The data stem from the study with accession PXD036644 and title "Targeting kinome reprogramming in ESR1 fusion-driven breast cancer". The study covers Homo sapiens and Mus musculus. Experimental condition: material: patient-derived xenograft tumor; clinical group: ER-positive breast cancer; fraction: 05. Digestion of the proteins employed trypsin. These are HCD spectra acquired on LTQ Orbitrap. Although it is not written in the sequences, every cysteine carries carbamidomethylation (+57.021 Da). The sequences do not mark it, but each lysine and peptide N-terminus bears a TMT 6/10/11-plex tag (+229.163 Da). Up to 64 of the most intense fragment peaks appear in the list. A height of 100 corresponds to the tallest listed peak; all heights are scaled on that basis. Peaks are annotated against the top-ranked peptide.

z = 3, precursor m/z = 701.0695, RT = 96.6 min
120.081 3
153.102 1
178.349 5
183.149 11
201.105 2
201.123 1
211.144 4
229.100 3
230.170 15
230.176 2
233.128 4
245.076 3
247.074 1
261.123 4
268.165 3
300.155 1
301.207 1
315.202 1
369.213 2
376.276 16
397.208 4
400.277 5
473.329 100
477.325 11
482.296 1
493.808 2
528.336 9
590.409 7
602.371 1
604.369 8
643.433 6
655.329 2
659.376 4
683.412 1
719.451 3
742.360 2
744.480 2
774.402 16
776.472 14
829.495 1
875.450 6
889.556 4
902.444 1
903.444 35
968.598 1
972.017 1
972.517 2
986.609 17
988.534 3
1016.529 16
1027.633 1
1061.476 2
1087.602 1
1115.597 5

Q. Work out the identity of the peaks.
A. y1 +K (376.28), y2 +T (477.33), y3 +L (590.41), y4 +E (719.45), y5 +G (776.47), y6 +L (889.56), y7 +P (986.61), y7^2+ (493.81), b1 +A (301.21), b2 +V (400.28), b3 +Q (528.34), b4 +M (659.38), b5 +D (774.40), b6 +E (903.44), b7 +L (1016.53), b8 +V (1115.60), y7-H2O (968.60), a6 (875.45), a7 (988.53), a8 (1087.60), PL-CO internal (183.15), PL internal (211.14), DE internal (245.08), MD internal (247.07), PLG internal (268.17), LGE internal (300.16), PLGE internal (397.21), cleaved tag (230.17)

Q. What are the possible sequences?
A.
1) AVQMDELVPLGELTK - almost certain

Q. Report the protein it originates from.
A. Protein unc-13 homolog D (UNC13D, Q70J99, Homo sapiens), residues 611 to 625.